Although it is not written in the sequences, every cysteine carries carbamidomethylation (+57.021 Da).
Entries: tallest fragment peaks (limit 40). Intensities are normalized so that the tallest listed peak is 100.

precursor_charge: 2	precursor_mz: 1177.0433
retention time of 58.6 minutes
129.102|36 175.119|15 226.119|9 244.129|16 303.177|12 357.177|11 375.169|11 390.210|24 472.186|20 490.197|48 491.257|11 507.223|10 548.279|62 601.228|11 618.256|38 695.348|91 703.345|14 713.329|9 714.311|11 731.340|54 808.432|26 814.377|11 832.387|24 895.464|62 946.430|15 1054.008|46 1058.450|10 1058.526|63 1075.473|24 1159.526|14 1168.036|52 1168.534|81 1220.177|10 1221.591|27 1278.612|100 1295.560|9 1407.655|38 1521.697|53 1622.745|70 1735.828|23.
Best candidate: MDKDQLTNEGYYSIFGTSGAR
Estimated confidence: 0.99
PTMs: none
Elemental formula: C101H153N27O36S
Monoisotopic mass: 2352.0692 Da
Precursor error: +1.2 ppm
Explained intensity: 94%
Protein match: Aconitate hydratase B (acnB, A0AA86AM91)
Position in protein: 738-758
Order not shown by the fragments: M1-D2, G19-A20
Assignments: [(175.12, "y1"), (303.18, "y3"), (390.21, "y4"), (491.26, "y5"), (548.28, "y6"), (695.35, "y7"), (808.43, "y8"), (895.46, "y9"), (1058.53, "y10"), (1221.59, "y11"), (1278.61, "y12"), (1407.66, "y13"), (1521.70, "y14"), (1622.75, "y15"), (1735.83, "y16"), (1054.01, "y19²⁺"), (375.17, "b3"), (490.20, "b4"), (618.26, "b5"), (731.34, "b6"), (832.39, "b7"), (946.43, "b8"), (1075.47, "b9"), (1295.56, "b11"), (472.19, "b4-H2O"), (601.23, "b5-NH3"), (713.33, "b6-H2O"), (714.31, "b6-NH3"), (814.38, "b7-H2O"), (1058.45, "b9-NH3"), (703.35, "a6"), (1168.04, "prec-H2O²⁺"), (1168.53, "prec-NH3²⁺"), (244.13, "DK internal"), (357.18, "DQL internal")]

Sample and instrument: The study covers Sulfurospirillum multivorans and Sulfurospirillum cavolei NBRC 109482. Sample conditions: material: cells; extract: crude extract, short SDS gel cleanup. Protease for the digest: trypsin. Mass spectrometer: Orbitrap Fusion. Fragmentation method: HCD.